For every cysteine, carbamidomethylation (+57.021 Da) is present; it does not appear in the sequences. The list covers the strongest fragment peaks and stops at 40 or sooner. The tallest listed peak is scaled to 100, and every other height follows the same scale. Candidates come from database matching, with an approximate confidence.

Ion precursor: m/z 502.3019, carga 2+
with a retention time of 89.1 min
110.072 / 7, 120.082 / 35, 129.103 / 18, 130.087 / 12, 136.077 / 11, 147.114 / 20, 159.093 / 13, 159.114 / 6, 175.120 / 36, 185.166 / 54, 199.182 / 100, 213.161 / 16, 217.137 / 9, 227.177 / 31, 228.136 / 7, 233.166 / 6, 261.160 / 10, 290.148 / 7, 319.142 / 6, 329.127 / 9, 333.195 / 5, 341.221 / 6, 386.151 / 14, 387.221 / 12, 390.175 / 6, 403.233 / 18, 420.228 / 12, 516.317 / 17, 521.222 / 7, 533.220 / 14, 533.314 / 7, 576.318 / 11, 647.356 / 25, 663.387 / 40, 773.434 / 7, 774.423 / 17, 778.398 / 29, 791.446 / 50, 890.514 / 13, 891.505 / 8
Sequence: IVQFILDR [secure, 99%]
Modifications: none; Molecular formula: C47H78N12O12; Mass error: +3.0 ppm; Cleavages seen: 7 of 7; Precursor neutral mass: 1002.589 Da; Order not shown by the fragments: none
Annotated peaks:
120.082: immonium F
175.120: y1
185.166: a2
199.182: int. IL-CO
213.161: b2
227.177: int. IL
228.136: int. VQ
233.166: int. FI-CO
261.160: int. FI
290.148: y2
341.221: b3
387.221: y6-H2O^2
403.233: y3
516.317: y4
663.387: y5
773.434: y6-H2O
774.423: y6-NH3
791.446: y6
890.514: y7

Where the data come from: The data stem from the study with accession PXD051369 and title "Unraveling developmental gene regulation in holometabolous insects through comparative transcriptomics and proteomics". Biological source: Bombyx mori. Sample details: material: whole animal; time: egg, freshly laid (white); stage: egg. Proteolytic enzyme: trypsin. Mass spectrometer: Orbitrap Exploris 480. Fragmentation method: HCD.